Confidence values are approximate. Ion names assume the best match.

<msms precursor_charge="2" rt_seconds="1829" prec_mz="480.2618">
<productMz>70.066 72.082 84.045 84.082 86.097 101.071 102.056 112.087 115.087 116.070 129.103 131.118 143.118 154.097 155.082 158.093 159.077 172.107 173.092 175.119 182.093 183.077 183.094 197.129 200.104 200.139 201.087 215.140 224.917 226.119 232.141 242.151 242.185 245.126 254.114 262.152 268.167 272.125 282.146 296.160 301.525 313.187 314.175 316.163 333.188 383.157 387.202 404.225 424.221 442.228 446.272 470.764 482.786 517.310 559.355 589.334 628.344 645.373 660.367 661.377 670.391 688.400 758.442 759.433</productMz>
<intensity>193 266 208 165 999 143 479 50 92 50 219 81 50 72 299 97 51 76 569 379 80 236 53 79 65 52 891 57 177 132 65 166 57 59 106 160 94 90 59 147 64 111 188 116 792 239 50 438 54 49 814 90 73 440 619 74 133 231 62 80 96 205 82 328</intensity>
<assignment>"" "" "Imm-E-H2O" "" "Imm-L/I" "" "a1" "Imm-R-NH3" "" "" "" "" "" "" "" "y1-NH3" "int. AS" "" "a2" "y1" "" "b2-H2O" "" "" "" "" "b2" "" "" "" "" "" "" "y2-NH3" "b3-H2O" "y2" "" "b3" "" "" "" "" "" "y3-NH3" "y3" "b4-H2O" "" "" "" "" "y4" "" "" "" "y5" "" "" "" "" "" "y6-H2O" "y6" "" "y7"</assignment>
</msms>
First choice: EAAELLASR
ID confidence: firm, 99%
Also possible: nothing close
Precursor error: +0.7 ppm; Explained intensity: 59%; Cleavages seen: 7 of 8; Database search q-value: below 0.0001; Observed mass: 958.509 Da

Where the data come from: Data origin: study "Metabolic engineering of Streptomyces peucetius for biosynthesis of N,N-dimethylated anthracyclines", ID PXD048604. The sample was taken from Streptomyces peucetius subsp. caesius. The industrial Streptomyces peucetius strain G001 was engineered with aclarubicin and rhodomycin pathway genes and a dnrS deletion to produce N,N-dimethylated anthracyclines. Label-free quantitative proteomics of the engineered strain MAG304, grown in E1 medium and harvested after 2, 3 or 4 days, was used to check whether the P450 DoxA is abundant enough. Proteolysis: trypsin. Instrument: Q Exactive HF; fragmentation: HCD.